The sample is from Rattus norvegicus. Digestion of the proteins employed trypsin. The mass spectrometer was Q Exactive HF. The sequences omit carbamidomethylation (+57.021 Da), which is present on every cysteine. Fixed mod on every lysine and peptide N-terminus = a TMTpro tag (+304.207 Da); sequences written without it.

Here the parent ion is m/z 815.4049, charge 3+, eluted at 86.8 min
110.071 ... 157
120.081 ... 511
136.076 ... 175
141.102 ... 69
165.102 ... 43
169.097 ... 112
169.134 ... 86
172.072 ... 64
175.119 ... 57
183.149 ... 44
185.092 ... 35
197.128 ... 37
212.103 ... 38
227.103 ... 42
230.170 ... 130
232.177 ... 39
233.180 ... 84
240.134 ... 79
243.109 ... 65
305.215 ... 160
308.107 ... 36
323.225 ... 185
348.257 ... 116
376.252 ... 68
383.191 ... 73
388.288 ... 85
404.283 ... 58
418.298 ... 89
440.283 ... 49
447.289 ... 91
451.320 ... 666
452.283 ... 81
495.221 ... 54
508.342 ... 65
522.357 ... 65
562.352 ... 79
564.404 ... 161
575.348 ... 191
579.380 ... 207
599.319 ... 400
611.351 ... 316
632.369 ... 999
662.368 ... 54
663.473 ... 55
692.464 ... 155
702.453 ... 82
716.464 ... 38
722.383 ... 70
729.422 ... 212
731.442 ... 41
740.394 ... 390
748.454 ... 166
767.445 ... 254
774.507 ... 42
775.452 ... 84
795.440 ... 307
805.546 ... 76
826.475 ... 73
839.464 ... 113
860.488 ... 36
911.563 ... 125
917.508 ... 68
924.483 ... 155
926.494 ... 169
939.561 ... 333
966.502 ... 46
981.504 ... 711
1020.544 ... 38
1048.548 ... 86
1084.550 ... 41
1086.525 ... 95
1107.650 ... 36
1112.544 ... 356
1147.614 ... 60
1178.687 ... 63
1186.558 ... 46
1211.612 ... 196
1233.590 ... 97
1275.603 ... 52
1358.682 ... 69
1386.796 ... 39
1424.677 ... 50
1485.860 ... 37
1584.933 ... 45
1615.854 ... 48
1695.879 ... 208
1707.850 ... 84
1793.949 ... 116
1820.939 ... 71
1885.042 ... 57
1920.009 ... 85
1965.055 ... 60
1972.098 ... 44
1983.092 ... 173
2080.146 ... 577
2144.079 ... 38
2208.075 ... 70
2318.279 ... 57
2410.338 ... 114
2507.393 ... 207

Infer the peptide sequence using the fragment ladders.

The 3+ precursor ion, m/z 815.4049, has neutral mass 2443.193 Da.

Here is the y series, read from the C-terminus and starting from water plus a proton (19.018):
y1 451.320: +432.302 = K(+304.21)
y2 611.351: +160.031 = C(+57.02)
y3 740.394: +129.043 = E
y4 839.464: +99.070 = V
y5 926.494: +87.030 = S
y6 1086.525: +160.031 = C(+57.02)
y7 1233.590: +147.065 = F
The whole peptide (MH+) lies 1210.61 above the last y ion, matching an unread stretch

The b-ion series, read from the N-terminus, with a start of 1.007 (one proton):
b1 452.283: +451.276 = F with the terminal +304.21
b2 599.319: +147.036 = M(+15.99)
b4 795.440: +196.121 = a gap, perhaps P + V
b5 924.483: +129.043 = E
b6 981.504: +57.021 = G
b7 1112.544: +131.040 = M
b8 1211.612: +99.068 = V
b9 1358.682: +147.070 = F

So far the sequence reads FM(ox)<gap 196.121>EGMVFCSVECK, with masses in place of the unread parts.

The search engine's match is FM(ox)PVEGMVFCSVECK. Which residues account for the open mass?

196.121: PV, 196.121 by calculation
Whole peptide: calculated 2443.191 Da, measured 2443.193.

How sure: 0.99
What each peak is:
120.081: immonium F
305.215: cleaved tag
383.191: int(PVEG)
451.320: y1
452.283: b1
599.319: b2
611.351: y2
632.369: b3-CH4SO
722.383: y3-H2O
731.442: b4-CH4SO
740.394: y3
767.445: a4
795.440: b4
839.464: y4
860.488: b5-CH4SO
917.508: b6-CH4SO
924.483: b5
926.494: y5
981.504: b6
1048.548: b7-CH4SO
1084.550: a7
1086.525: y6
1112.544: b7
1147.614: b8-CH4SO
1211.612: b8
1233.590: y7
1358.682: b9